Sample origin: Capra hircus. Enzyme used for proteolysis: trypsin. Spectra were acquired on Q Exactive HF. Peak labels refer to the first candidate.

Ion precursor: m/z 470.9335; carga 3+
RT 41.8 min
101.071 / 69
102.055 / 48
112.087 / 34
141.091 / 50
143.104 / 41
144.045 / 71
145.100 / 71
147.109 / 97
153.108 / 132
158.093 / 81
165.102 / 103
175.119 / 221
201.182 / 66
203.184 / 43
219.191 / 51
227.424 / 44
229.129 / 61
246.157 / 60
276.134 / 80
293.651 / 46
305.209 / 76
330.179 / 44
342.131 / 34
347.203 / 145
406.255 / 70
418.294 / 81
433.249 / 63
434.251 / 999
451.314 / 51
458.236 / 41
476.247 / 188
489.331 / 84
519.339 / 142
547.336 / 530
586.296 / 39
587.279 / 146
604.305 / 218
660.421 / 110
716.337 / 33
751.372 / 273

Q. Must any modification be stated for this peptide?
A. Yes, this peptide carries an iTRAQ 8-plex tag on the N-terminus.

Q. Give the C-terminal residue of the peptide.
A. Arginine (R)

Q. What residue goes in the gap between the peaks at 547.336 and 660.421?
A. The observed gap, 113.085, agrees with the residue mass of leucine or isoleucine (L/I), 113.084.

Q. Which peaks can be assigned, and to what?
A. b1 434.251, b2 547.336, y6 751.372, y1 175.119, y5 604.305, y4 476.247, y5-NH3 587.279, y3 347.203, a2 519.339, b3 660.421, y3-H2O 2+ 165.102, y1-NH3 158.093, int FQ 276.134, a1 406.255, Imm-Q 101.071, y2-NH3 229.129, y2 246.157, Imm-E 102.055, y5-H2O 2+ 293.651, y3-NH3 330.179, y4-H2O 458.236, y5-H2O 586.296, Imm-R-NH3 112.087

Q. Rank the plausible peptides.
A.
1. [iTRAQ8plex]-ELIFQETAR (99%)

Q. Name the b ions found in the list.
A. b1, b2 and b3.

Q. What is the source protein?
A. Mitogen-activated protein kinase (MAPK3, A0A452EU65), residues 363 to 371; the same sequence is also encoded elsewhere (other genes: 4).

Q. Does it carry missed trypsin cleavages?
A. The peptide contains none.

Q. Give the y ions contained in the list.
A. y1, y2, y3, y4, y5 and y6.